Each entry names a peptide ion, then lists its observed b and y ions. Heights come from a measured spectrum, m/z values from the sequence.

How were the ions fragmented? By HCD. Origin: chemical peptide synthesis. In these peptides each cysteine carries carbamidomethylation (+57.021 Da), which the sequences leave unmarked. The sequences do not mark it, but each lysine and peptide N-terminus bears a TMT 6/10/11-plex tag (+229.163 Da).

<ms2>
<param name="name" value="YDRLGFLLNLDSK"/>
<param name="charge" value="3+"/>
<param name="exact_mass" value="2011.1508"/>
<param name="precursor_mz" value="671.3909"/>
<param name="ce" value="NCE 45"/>
<mzs>332.684 376.276 393.234 417.737 463.308 491.271 508.260 547.813 578.335 604.355 661.377 664.362 691.419 717.919 752.956 775.432 777.446 805.462 834.467 918.546 981.536 1031.630 1094.620 1178.698 1207.704 1235.720 1321.747 1348.804 1549.858</mzs>
<intensities>130 320 130 90 999 220 410 210 490 110 220 70 190 10 40 130 30 230 60 120 140 20 110 20 40 20 110 40 40</intensities>
<ann>"b3^2" "y1" "b1" "b5^2" "y2" "b6^2" "b2" "b7^2" "y3" "b8^2" "b9^2" "b3" "y4" "b10^2" "y11^2" "b11^2" "b4" "y5" "b5" "y6" "b6" "y7" "b7" "y8" "b8" "y9" "b9" "y10" "b11"</ann>
</ms2>

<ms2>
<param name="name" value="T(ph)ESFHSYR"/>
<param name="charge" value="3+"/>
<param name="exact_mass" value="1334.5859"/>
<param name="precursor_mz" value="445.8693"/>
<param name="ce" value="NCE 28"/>
<mzs>175.119 281.640 338.182 355.174 398.690 411.184 425.214 456.197 463.212 540.227 562.273 627.259 709.342 774.327</mzs>
<intensities>240 809 110 150 240 90 999 120 70 80 470 130 70 70</intensities>
<ann>"y1" "y4^2" "y2" "y5^2" "y6^2" "b1" "y3" "b5^2" "y7^2" "b2" "y4" "b3" "y5" "b4"</ann>
</ms2>

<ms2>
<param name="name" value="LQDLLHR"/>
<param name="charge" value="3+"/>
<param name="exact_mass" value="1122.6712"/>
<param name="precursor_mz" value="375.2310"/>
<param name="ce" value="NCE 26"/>
<mzs>156.593 175.119 213.135 269.677 312.178 327.190 343.254 425.262 471.313 538.346 586.340 653.373 699.424 812.508</mzs>
<intensities>110 210 100 90 599 10 190 699 180 110 999 90 230 40</intensities>
<ann>"y2^2" "y1" "y3^2" "y4^2" "y2" "y5^2" "b1" "y3" "b2" "y4" "b3" "y5" "b4" "b5"</ann>
</ms2>

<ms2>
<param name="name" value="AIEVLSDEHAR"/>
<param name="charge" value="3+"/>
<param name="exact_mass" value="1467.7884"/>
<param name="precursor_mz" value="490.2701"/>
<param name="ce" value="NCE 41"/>
<mzs>175.119 192.111 246.156 301.207 314.146 357.662 383.215 414.291 512.258 543.334 627.284 642.402 714.317 827.401</mzs>
<intensities>190 40 90 240 10 10 130 330 200 999 110 240 290 80</intensities>
<ann>"y1" "y3^2" "y2" "b1" "y5^2" "y6^2" "y3" "b2" "y4" "b3" "y5" "b4" "y6" "y7"</ann>
</ms2>

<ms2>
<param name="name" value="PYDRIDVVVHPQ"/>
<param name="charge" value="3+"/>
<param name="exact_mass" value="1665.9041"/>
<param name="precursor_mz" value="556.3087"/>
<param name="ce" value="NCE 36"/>
<mzs>147.076 244.129 381.211 490.286 495.266 531.806 544.801 594.335 605.313 643.869 678.393 712.398 989.525 1088.594 1187.662 1286.731</mzs>
<intensities>230 999 30 20 280 20 160 410 60 490 10 210 30 20 70 120</intensities>
<ann>"y1" "y2" "b4^2" "b2" "b6^2" "y9^2" "b7^2" "b8^2" "b3" "b9^2" "y6" "b10^2" "b6" "b7" "b8" "b9"</ann>
</ms2>

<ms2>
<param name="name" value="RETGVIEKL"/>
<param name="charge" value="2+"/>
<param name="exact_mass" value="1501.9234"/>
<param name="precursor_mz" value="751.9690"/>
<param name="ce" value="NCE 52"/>
<mzs>337.195 386.271 443.271 489.360 515.314 616.362 618.402 673.383 772.451 885.536 1014.578</mzs>
<intensities>50 999 150 410 220 100 310 280 210 80 170</intensities>
<ann>"b4^2" "b1" "b6^2" "y2" "b2" "b3" "y3" "b4" "b5" "b6" "b7"</ann>
</ms2>

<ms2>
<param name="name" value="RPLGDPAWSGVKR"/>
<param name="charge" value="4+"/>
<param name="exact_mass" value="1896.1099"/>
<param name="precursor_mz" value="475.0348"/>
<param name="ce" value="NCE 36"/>
<mzs>175.119 193.639 327.218 344.737 377.228 384.732 386.271 388.253 433.258 468.777 481.293 516.811 561.817 565.338 575.007 605.333 622.851 633.843 651.362 707.904 756.430 768.457 775.499 936.546 961.578 1032.615</mzs>
<intensities>100 40 20 20 50 999 20 50 40 130 110 120 40 759 50 20 10 40 50 20 30 40 20 20 20 10</intensities>
<ann>"y1" "b1^2" "b4^2" "y4^2" "y8^3" "b5^2" "b1" "y5^2" "b6^2" "b7^2" "y6^2" "y7^2" "b8^2" "y8^2" "b12^3" "b9^2" "y9^2" "b10^2" "y10^2" "y11^2" "y12^2" "b5" "y5" "b7" "y6" "y7"</ann>
</ms2>

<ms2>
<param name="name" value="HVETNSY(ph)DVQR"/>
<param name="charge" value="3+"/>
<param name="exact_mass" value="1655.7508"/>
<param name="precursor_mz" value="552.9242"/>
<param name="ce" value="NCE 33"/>
<mzs>175.119 184.118 233.652 298.174 303.178 348.698 367.229 402.246 405.719 424.171 449.235 466.298 481.192 517.273 531.716 595.340 628.263 696.388 760.303 810.431 847.335 961.378 1062.425</mzs>
<intensities>330 60 100 699 300 290 999 350 240 270 90 579 70 509 80 599 110 240 480 120 639 270 180</intensities>
<ann>"y1" "b1^2" "b2^2" "b3^2" "y2" "b4^2" "b1" "y3" "b5^2" "y6^2" "b6^2" "b2" "y7^2" "y4" "y8^2" "b3" "b8^2" "b4" "y5" "b5" "y6" "y7" "y8"</ann>
</ms2>

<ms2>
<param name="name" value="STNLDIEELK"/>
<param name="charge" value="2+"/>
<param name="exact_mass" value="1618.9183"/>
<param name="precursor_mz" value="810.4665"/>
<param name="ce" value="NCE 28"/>
<mzs>317.202 376.276 418.250 489.360 532.293 618.402 645.377 747.445 760.404 860.529 873.488 975.556 1002.531 1088.640 1131.573 1202.683 1244.657 1303.731</mzs>
<intensities>240 639 150 470 240 320 220 709 999 719 210 190 170 60 220 80 100 60</intensities>
<ann>"b1" "y1" "b2" "y2" "b3" "y3" "b4" "y4" "b5" "y5" "b6" "y6" "b7" "y7" "b8" "y8" "b9" "y9"</ann>
</ms2>

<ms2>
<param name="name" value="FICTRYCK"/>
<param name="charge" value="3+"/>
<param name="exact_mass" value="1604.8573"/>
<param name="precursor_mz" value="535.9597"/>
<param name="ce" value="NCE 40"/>
<mzs>268.657 376.276 377.239 428.239 454.255 478.763 490.323 536.306 558.778 615.320 650.353 699.370 751.401 1116.549 1230.596</mzs>
<intensities>10 380 300 20 70 40 280 999 50 110 150 300 60 20 20</intensities>
<ann>"y2^2" "y1" "b1" "y4^2" "b5^2" "y5^2" "b2" "y2" "y6^2" "y7^2" "b3" "y3" "b4" "y6" "b7"</ann>
</ms2>